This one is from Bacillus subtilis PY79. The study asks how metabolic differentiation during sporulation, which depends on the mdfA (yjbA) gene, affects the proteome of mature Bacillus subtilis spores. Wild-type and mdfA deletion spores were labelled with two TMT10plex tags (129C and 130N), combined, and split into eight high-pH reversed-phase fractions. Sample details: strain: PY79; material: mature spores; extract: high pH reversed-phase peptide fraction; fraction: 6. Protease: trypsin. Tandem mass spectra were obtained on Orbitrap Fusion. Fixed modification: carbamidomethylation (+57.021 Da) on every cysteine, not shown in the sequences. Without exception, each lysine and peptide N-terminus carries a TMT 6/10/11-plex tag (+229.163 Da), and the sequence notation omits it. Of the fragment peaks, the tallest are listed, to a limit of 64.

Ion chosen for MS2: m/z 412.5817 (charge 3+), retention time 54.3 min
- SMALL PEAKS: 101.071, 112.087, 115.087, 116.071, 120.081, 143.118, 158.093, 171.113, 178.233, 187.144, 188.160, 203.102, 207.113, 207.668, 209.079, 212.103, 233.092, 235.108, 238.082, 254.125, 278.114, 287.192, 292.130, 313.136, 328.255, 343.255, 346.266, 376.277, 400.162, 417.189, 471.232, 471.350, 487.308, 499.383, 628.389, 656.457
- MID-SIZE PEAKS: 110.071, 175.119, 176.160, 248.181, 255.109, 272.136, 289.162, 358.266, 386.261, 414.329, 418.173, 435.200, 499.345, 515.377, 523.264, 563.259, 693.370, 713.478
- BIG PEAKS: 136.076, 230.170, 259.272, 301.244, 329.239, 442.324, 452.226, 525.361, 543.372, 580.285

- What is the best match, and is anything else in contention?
  VITLGAYNR 99%

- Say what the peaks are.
  imm(R-NH3) 112.087, imm(Y) 136.076, LG-CO internal 143.118, y_1-NH3 158.093, LG internal 171.113, y_1 175.119, AY-CO internal 207.113, whole tag 230.170, AY internal 235.108, y_2-NH3 272.136, YN internal 278.114, y_2 289.162, GAY internal 292.130, a_1 301.244, b_1 329.239, a_2 414.329, y_3-NH3 435.200, b_2 442.324, y_3 452.226, a_3 515.377, y_4 523.264, b_3-H2O 525.361, b_3 543.372, y_5-NH3 563.259, y_5 580.285, b_4 656.457, y_6 693.370, b_5 713.478

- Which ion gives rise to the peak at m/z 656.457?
  m/z 656.457 corresponds to b_4, i.e. the first 4 residues (VITL), charge 1+.

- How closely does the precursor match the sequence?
  Since the calculated m/z is 412.5818, the error works out to -0.3 ppm.

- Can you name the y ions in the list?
  y1, y2, y3, y4, y5 and y6.